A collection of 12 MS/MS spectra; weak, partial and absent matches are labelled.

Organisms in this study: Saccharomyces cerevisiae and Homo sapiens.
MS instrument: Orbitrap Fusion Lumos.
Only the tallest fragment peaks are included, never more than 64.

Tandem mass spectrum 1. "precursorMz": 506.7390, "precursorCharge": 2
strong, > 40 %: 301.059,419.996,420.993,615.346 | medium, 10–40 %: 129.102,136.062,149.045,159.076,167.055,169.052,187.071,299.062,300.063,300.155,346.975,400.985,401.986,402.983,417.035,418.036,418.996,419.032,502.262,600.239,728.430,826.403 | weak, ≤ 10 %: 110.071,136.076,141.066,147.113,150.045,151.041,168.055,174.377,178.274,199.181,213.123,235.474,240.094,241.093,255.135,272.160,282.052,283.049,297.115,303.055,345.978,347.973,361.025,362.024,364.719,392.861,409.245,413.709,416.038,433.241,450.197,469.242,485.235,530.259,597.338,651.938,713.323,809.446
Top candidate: DALLS[Phospho]ANTK - likely; or DALLSANT[Phospho]K - unlikely
Identified fragments (first sequence):
615.35: y6-H3PO4
502.26: y5-H3PO4
728.43: y7-H3PO4
159.08: a2
187.07: b2
600.24: y5
129.10: y1-H2O
300.16: b3
826.40: y7
272.16: a3
713.32: y6
413.71: y7++
433.24: y4
147.11: y1
364.72: y7-H3PO4++

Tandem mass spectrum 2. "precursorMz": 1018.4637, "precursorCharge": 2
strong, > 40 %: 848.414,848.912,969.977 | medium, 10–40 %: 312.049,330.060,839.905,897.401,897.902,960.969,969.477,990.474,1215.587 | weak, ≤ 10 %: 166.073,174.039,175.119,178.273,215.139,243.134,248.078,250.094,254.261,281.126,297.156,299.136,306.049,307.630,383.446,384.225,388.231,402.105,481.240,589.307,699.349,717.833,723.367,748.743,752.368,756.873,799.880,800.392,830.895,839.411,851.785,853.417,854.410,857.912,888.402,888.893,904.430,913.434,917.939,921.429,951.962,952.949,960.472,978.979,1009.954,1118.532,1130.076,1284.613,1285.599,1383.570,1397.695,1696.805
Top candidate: IEPSNIS[Phospho]PQHTYSNNVR - probable
Intensity explained: 65%
Backbone bonds with an ion: 9 of 16
Identified fragments:
848.91: y15-H3PO4++ iso1
969.98: prec-H3PO4++ iso1
848.41: y15-H3PO4++
969.48: prec-H3PO4++
897.90: y15++ iso1
1215.59: y10
897.40: y15++
990.47: y8
299.14: internal PSN
388.23: y3
853.42: y7
888.89: y15-NH3++
854.41: y7 iso1
1009.95: prec-NH3++
243.13: b2
1397.70: y12-H3PO4
752.37: y6
589.31: y5
723.37: b7-H3PO4
800.39: y14-H3PO4++ iso1
175.12: y1
799.88: y14-H3PO4++
1118.53: y9
888.40: y15-H2O++
215.14: a2
699.35: y12-H3PO4++
281.13: internal PSN-H2O

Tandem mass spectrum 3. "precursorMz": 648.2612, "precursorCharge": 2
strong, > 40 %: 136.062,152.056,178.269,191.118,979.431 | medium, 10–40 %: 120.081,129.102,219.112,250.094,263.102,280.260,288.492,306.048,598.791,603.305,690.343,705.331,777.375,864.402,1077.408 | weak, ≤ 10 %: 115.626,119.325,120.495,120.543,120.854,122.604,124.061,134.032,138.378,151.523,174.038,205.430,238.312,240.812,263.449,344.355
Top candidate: no peptide assigned

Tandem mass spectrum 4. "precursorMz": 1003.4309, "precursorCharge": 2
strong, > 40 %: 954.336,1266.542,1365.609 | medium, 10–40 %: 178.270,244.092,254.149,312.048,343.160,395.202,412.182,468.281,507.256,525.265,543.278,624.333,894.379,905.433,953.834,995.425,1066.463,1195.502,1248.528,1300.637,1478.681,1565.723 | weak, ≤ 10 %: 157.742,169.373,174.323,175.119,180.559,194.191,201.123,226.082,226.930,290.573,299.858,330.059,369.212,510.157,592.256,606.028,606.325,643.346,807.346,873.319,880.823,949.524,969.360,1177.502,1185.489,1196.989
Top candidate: SSS[Phospho]VSLVAEATSNTNSEDK - unlikely; or S[Phospho]SSVSLVAEATSNTNSEDK - unlikely; or SS[Phospho]SVSLVAEATSNTNSEDK - unlikely
Identified fragments (first sequence):
1266.54: y12
1365.61: y13
1066.46: y10
1195.50: y11
995.43: y9
1565.72: y15
894.38: y8
343.16: b4-H3PO4
244.09: b3-H3PO4
1478.68: y14
543.28: b6-H3PO4
1248.53: y12-H2O
807.35: y7
510.16: b5-H2O
1177.50: y11-H2O
592.26: y5
201.12: internal SL

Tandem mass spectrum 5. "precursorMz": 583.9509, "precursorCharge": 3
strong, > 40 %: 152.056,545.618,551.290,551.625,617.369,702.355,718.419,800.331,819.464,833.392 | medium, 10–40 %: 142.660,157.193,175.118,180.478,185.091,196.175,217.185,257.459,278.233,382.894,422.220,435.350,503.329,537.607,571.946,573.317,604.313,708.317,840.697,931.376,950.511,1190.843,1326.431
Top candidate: RLSS[Phospho]FEMTTNSLKR - possible; or RLS[Phospho]SFEMTTNSLKR - possible
Identified fragments (first sequence):
800.33: b6
718.42: y6
819.46: y7
551.63: prec-H3PO4+++ iso1
702.36: b6-H3PO4
833.39: b7-H3PO4
617.37: y5
551.29: prec-H3PO4+++
950.51: y8
573.32: b5-H3PO4
931.38: b7
175.12: y1
503.33: y4

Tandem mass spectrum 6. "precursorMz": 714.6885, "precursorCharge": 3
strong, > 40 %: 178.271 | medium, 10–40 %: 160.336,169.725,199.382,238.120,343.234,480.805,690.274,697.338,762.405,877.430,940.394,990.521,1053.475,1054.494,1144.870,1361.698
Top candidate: no confident match

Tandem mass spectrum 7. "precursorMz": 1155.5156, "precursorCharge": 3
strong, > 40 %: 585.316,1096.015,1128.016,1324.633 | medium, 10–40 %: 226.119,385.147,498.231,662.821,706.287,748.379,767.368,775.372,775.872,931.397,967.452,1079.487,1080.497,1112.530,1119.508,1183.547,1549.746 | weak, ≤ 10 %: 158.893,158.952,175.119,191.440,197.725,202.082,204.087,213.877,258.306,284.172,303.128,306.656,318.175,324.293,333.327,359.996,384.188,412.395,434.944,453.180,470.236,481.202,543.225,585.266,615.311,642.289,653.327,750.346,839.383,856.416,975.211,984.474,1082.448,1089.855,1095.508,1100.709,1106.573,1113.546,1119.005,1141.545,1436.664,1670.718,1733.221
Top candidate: unknown

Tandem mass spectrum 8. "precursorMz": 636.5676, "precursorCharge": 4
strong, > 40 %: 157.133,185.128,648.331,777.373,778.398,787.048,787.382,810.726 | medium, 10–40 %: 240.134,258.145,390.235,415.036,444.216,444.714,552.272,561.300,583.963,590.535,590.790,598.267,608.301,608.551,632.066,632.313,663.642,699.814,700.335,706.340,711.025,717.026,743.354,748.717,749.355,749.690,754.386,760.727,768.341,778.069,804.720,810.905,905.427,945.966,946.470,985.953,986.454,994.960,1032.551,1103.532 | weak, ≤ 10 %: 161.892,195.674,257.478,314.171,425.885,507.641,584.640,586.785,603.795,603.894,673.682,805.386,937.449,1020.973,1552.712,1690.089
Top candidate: IAIEKPENLHKS[Phospho]PTQESGNSGVK - confident
Intensity explained: 75%
Backbone bonds with an ion: 13 of 22
Identified fragments:
787.38: y21+++ iso1
810.73: y22+++
185.13: b2
777.37: y8
157.13: a2
648.33: y7
787.05: y21+++
994.96: y18++
946.47: y18-H3PO4++ iso1
240.13: internal EK-H2O
706.34: y19+++
1103.53: y11
632.31: prec-NH3++++
945.97: y18-H3PO4++
663.64: y18+++
749.69: y20+++ iso1
258.15: internal EK
632.07: prec-H2O++++
768.34: y14++
590.79: y21++++ iso1
561.30: y6
590.54: y21++++
905.43: y9
986.45: y18-NH3++
444.71: y9-H2O++ iso1
608.30: y22++++
699.81: y13++
552.27: y11++
444.22: y9-H2O++
390.24: y4
810.91: b14-H2O++
608.55: y22++++ iso1
985.95: y18-H2O++
749.36: y20+++
586.79: y12-H3PO4++
314.17: internal AIE

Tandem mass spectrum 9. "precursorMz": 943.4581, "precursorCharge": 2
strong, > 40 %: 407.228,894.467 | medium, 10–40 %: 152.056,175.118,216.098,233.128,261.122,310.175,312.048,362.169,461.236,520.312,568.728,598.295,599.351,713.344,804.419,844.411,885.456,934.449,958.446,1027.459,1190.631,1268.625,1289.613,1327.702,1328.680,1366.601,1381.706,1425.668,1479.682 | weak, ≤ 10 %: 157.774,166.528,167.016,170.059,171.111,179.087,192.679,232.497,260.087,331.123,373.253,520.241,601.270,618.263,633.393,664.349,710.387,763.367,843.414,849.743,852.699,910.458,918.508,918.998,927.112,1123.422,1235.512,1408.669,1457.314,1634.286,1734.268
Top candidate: TPYVHS[Phospho]NSTSVILPYK - possible; or TPYVHSNS[Phospho]TSVILPYK - unlikely; or TPYVHSNSTS[Phospho]VILPYK - unlikely; or TPYVHSNST[Phospho]SVILPYK - unlikely
Identified fragments (first sequence):
407.23: y3
894.47: prec-H3PO4++
520.31: y4
1479.68: b13
1381.71: b13-H3PO4
1268.63: b12-H3PO4
1366.60: b12
233.13: internal PY-CO
598.30: b5
362.17: b3
1425.67: y12
844.41: y14++
1327.70: y12-H3PO4
310.18: y2
261.12: internal PY
1190.63: y11-H3PO4
713.34: y12++
568.73: b10-H2O++
934.45: prec-H2O++
461.24: b4
618.26: b11-H2O++
664.35: y12-H3PO4++
1235.51: b11-H2O
633.39: y5
171.11: a2

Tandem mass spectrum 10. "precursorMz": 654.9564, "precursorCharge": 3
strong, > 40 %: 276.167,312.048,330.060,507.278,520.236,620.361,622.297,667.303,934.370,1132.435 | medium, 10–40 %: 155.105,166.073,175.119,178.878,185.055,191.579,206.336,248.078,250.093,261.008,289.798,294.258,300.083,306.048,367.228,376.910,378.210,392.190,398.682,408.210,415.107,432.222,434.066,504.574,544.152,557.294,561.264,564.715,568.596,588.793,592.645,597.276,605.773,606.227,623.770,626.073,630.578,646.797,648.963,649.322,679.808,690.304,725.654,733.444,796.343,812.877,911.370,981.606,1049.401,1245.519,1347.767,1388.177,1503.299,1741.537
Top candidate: NRHVIIT[Phospho]DDEEEEQR - confident
Intensity explained: 34%
Backbone bonds with an ion: 10 of 14
Identified fragments:
622.30: prec-H3PO4+++
620.36: b5
1132.44: y9-H3PO4
507.28: b4
934.37: y7
690.30: y5
1245.52: y10-H3PO4
561.26: y4
367.23: b6++
733.44: b6
679.81: y11-H3PO4++
408.21: b3
1049.40: y8
432.22: y3
175.12: y1

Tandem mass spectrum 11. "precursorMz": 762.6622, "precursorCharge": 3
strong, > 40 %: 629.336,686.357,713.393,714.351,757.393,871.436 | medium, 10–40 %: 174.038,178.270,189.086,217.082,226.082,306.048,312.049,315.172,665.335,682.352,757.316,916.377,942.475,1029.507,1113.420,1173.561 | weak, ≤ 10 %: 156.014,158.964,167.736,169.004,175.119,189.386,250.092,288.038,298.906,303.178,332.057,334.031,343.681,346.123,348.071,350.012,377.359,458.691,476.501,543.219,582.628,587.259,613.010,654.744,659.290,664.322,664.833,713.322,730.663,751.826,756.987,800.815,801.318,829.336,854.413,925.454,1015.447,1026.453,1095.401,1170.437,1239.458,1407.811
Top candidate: SEEGSRNS[Phospho]SVGSSANAGPTQQR - possible; or SEEGS[Phospho]RNSSVGSSANAGPTQQR - possible; or SEEGSRNSS[Phospho]VGSSANAGPTQQR - unlikely
Identified fragments (first sequence):
686.36: y6
629.34: y5
871.44: y8
757.39: y7
1113.42: b10
1173.56: y12
942.48: y9
315.17: y5++
217.08: b2
1029.51: y10
916.38: b9-H3PO4
189.09: a2
757.32: prec-NH3+++ iso1
751.83: b16-H3PO4++
175.12: y1
1170.44: b11
801.32: b16++ iso1
854.41: y8-NH3
303.18: y2
1239.46: b12-H2O
800.82: b16++
925.45: y9-NH3
1095.40: b10-H2O
1026.45: y20-H2O++
756.99: prec-NH3+++
1015.45: b10-H3PO4
659.29: b14-H3PO4++
343.68: y6++
458.69: b9-H3PO4++
346.12: b3

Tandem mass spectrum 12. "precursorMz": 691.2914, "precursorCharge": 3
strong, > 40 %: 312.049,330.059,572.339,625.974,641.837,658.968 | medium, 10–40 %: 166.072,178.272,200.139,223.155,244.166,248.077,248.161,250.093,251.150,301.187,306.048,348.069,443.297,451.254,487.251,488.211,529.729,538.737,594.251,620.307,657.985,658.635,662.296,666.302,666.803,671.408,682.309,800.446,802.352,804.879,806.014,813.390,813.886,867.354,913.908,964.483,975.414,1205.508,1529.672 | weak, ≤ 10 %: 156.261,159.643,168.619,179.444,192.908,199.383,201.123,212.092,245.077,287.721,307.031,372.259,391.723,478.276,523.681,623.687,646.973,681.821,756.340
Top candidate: HIINES[Phospho]DS[Phospho]DTEVEAKPK - probable
Intensity explained: 21%
Backbone bonds with an ion: 9 of 16
Identified fragments:
572.34: y5
671.41: y6
244.17: y2
223.16: a2
251.15: b2
443.30: y4
800.45: y7
451.25: y8++
658.64: prec-H3PO4+++
391.72: y7-H2O++
478.28: b4
372.26: y3